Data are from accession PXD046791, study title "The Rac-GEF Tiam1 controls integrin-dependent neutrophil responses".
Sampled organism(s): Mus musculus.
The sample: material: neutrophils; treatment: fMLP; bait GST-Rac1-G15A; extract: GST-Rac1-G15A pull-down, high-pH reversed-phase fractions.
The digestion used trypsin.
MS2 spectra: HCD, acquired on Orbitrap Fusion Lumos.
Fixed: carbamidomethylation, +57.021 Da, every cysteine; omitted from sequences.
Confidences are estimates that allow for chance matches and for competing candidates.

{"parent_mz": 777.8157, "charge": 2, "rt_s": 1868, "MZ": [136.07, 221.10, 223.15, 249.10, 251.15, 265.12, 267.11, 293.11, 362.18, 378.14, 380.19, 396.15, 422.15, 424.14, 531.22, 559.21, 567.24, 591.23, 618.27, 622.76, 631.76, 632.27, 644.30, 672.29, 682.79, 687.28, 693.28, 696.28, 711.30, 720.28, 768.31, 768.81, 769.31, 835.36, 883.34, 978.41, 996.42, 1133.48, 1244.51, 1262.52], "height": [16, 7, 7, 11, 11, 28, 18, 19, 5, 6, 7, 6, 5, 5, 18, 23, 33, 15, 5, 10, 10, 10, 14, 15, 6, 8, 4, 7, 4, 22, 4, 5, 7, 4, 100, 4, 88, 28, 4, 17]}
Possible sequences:
- YEEHLYERDEGD (confident)
Mods: none | Elemental formula: C66H91N17O27 | Calculated monoisotopic mass: 1553.6270 Da | Error: -6.5 ppm | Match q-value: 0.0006 | From protein: Glutathione S-transferase class-mu 26 kDa isozyme (P08515) | Position in protein: 28-39 | Termini: one end was not made by the enzyme | Residues whose order the peaks leave open: R8-D9
Ion assignments: 591.23 = y5, 720.28 = y6, 883.34 = y7, 996.42 = y8, 1133.48 = y9, 567.24 = y9(2+), 1262.52 = y10, 631.76 = y10(2+), 696.28 = y11(2+), 293.11 = b2, 422.15 = b3, 559.21 = b4, 672.29 = b5, 835.36 = b6, 618.27 = b9(2+), 682.79 = b10(2+), 711.30 = b11(2+), 978.41 = y8-H2O, 1244.51 = y10-H2O, 622.76 = y10-H2O(2+), 687.28 = y11-H2O(2+), 265.12 = a2, 531.22 = a4, 644.30 = a5, 768.81 = parent-H2O(2+), 769.31 = parent-NH3(2+), 223.15 = int HL-CO, 249.10 = int EH-H2O, 251.15 = int HL, 267.11 = int EH, 362.18 = int EHL-H2O, 378.14 = int EEH-H2O, 380.19 = int EHL, 396.15 = int EEH, 136.07 = imm(Y), 632.27 = y10(2+) M+1